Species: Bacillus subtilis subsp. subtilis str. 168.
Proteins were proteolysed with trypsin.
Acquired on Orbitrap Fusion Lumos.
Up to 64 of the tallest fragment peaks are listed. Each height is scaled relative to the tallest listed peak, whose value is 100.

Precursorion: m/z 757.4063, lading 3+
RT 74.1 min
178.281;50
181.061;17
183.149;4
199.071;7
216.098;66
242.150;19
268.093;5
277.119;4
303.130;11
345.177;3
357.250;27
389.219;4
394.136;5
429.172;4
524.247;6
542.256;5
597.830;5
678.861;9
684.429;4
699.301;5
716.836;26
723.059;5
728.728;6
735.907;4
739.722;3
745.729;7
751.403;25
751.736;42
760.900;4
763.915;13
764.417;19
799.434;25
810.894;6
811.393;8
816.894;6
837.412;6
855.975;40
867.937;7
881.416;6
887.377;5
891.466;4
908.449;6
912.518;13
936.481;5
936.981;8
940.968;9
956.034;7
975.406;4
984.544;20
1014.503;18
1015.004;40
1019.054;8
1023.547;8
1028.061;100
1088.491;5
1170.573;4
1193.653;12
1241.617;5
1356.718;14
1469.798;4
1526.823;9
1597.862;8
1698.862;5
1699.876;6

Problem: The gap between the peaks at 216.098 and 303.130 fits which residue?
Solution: They sit 87.032 apart, and that matches serine (S) (residue mass 87.032).

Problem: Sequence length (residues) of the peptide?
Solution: The peptide has 22 residues.

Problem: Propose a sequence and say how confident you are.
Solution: SQSGSIIAGLYGLDSHDIVPIK [0.99]

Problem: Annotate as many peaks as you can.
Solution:
b2-17: 199.071
b2: 216.098
IAG internal: 242.150
b3: 303.130
SGSI internal: 345.177
y3: 357.250
b5-18: 429.172
b6-18: 542.256
y12(2+): 678.861
y6: 684.429
p-18(3+): 751.403
p-17(3+): 751.736
y14(2+): 763.915
y14(2+) M+1: 764.417
y15(2+): 799.434
y16(2+): 855.975
y17(2+): 912.518
y18(2+): 956.034
y19(2+): 984.544
y20-18(2+): 1019.054
y9: 1023.547
y20(2+): 1028.061
y11: 1193.653
y12: 1356.718
y13: 1469.798
y14: 1526.823
y15: 1597.862